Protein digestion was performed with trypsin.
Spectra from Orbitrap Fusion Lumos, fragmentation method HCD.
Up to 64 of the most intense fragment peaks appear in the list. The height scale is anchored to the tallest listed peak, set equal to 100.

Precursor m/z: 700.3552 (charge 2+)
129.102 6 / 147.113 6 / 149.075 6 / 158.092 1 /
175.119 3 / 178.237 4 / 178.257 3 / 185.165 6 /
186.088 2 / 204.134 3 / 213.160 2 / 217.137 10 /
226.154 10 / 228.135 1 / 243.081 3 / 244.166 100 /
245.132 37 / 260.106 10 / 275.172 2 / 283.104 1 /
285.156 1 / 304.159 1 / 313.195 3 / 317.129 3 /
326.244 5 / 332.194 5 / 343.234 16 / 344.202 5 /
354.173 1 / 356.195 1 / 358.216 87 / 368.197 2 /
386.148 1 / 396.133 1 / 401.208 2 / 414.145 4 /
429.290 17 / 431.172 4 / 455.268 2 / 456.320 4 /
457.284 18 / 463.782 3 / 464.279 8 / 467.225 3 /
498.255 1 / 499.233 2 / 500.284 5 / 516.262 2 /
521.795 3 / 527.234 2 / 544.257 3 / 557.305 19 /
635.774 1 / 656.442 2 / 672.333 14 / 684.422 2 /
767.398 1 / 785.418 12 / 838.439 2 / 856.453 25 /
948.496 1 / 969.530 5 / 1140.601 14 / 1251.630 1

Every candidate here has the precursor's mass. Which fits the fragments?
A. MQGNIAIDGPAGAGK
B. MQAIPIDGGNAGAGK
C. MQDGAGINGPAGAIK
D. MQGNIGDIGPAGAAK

A. Tally of matched b and y ions: 15 for A, 6 for B, 3 for C and 8 for D.

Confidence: 99%
Peak identities:
129.102  y1-H2O
147.113  y1
186.088  int. GAG
204.134  y2
243.081  b2-NH3
260.106  b2
275.172  y3
285.156  int. GNI
317.129  b3
332.194  y4
356.195  int. GNIA
414.145  b4-NH3
431.172  b4
500.284  y6
516.262  a5
527.234  b5-NH3
544.257  b5
557.305  y7
672.333  y8
767.398  y9-H2O
785.418  y9
838.439  y10-H2O
856.453  y10
969.530  y11
1140.601  y13
1251.630  y14-NH3